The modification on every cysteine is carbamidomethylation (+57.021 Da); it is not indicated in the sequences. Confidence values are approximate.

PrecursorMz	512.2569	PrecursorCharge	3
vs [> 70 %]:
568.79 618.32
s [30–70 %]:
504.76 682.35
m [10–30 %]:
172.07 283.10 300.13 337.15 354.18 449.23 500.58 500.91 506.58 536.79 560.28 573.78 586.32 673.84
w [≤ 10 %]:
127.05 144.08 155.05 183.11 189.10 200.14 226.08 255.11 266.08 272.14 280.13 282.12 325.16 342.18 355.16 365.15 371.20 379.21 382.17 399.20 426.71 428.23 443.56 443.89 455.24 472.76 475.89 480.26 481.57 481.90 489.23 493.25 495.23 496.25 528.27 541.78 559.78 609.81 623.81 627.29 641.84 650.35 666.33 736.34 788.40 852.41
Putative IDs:
1. GNQVQRPQM(ox)TFGR: 99%
Mods: oxidation on M9; Molecular formula: C63H103N23O20S; Theoretical neutral mass: 1533.7470 Da; Explained intensity: 77%; Cleavages seen: 9 of 12; Source protein: Protein SSX3 (SSX3, Q99909); Location: 91-103; Organism: Homo sapiens; Order not shown by the fragments: P7-Q8, F11-R13
Marked peaks: {"y9^2": 568.79, "y10^2": 618.32, "y11^2": 682.35, "y8^2": 504.76, "b3": 300.13, "b2": 172.07, "y9-64^2": 536.79, "y10-64^2": 586.32, "y9-17^2": 560.28, "y11-17^2": 673.84, "b3-17": 283.10, "precursor-17^3": 506.58, "y7^2": 426.71, "b4": 399.20, "b4-17": 382.17, "b2-17": 155.05, "y11-64^2": 650.35, "y11^3": 455.24, "y7": 852.41, "y9-18^2": 559.78, "y4": 480.26, "a4": 371.20, "y8-64^2": 472.76, "y5": 627.29, "b3-18": 282.12, "y3": 379.21, "a3": 272.14, "b6-17": 666.33, "y12^3": 493.25, "y7-64": 788.40, "y8-17^2": 496.25, "a2": 144.08, "b6^2": 342.18, "y10-17^2": 609.81}

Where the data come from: The origin of the sample is Homo sapiens. Enzymatic digestion was performed using trypsin. Fragmentation type: HCD.